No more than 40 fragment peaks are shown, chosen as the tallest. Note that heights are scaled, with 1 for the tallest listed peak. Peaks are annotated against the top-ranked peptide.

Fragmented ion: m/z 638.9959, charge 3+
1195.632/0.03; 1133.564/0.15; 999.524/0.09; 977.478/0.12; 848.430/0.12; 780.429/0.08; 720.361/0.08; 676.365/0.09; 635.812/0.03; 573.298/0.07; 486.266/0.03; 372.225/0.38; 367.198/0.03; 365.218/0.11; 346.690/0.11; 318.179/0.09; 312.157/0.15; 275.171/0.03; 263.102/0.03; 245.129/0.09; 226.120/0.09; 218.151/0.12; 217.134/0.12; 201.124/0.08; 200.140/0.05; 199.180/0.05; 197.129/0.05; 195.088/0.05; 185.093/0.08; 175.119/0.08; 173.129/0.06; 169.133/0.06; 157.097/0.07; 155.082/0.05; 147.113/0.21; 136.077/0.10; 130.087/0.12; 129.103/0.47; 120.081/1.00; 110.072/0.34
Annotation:
m/z 147.11: y1
m/z 218.15: y2
m/z 275.17: y3
m/z 372.23: y4
m/z 486.27: y5
m/z 573.30: y6
m/z 720.36: y7
m/z 848.43: y9
m/z 977.48: y10
m/z 1133.56: y12
m/z 635.81: y13++
m/z 245.13: b2
m/z 1195.63: b12
m/z 129.10: y1-H2O
m/z 130.09: y1-NH3
m/z 200.14: y2-H2O
m/z 201.12: y2-NH3
m/z 217.13: a2
m/z 155.08: internal-PG
m/z 157.10: internal-GV
m/z 185.09: internal-PS
m/z 195.09: internal-HG
m/z 226.12: internal-PGA
m/z 110.07: imm. H
m/z 120.08: imm. F
Sequence: FPSLSIHGVEGAFSNPGAK [99%]
PTMs: none
Monoisotopic mass: 1913.9636 Da
Error: +1.2 ppm
Cleavages seen: 12 of 18
Taxon: Neurospora crassa
Measured neutral mass: 1913.966 Da
Order not shown by the fragments: F1-P2, S3-I6, G8-V9, G11-A12

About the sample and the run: Derived from Neurospora crassa. Sample details: strain: FGSC 2489; genotype: wild type; medium: Vogel's salts, pre-grown on 2% sucrose; treatment: cellobiose; dose: 0.5%; time: 2 minute. Protease: trypsin. The instrument in this experiment was Q Exactive.